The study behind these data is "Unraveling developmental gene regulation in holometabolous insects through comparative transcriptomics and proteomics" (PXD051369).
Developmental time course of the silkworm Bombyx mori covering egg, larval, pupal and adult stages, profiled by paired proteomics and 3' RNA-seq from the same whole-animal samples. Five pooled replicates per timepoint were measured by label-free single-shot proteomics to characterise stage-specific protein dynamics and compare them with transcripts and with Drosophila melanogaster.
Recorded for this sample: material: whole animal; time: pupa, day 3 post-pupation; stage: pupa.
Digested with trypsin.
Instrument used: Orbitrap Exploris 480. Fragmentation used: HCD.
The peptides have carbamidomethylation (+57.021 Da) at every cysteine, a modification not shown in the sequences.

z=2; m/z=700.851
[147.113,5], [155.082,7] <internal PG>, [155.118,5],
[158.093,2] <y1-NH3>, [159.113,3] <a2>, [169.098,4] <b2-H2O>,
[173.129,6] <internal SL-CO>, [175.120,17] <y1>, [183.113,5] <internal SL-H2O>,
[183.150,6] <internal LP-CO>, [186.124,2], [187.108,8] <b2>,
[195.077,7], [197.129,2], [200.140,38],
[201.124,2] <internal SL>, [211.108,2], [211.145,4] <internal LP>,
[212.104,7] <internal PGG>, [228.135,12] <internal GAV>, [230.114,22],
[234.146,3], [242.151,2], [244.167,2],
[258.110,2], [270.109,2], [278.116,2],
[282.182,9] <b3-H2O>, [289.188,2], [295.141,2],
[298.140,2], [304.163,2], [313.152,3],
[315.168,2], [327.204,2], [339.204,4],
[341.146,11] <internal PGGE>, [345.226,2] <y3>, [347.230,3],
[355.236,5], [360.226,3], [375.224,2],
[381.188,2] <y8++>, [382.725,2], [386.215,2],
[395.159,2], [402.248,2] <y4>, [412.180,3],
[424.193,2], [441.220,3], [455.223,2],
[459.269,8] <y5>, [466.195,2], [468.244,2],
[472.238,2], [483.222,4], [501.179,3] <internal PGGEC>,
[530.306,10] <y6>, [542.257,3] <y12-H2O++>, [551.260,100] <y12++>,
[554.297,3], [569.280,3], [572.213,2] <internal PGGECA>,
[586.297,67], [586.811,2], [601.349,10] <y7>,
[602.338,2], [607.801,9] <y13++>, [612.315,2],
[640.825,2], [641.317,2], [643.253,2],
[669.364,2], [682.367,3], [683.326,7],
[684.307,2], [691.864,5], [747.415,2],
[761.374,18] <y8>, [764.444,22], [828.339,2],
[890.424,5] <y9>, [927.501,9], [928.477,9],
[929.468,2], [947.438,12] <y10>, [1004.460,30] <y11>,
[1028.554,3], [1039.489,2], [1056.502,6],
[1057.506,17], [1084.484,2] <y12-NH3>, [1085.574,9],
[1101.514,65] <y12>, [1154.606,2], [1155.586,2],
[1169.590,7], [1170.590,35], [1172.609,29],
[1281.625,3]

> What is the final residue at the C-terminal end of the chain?
Arginine, i.e. R.

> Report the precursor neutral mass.
The m/z less the proton mass (1.00728), all multiplied by 2, is 1399.687 Da.

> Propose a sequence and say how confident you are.
VSLPGGECAAGGAVR - near certain

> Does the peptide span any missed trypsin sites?
There are none.

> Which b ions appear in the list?
b2.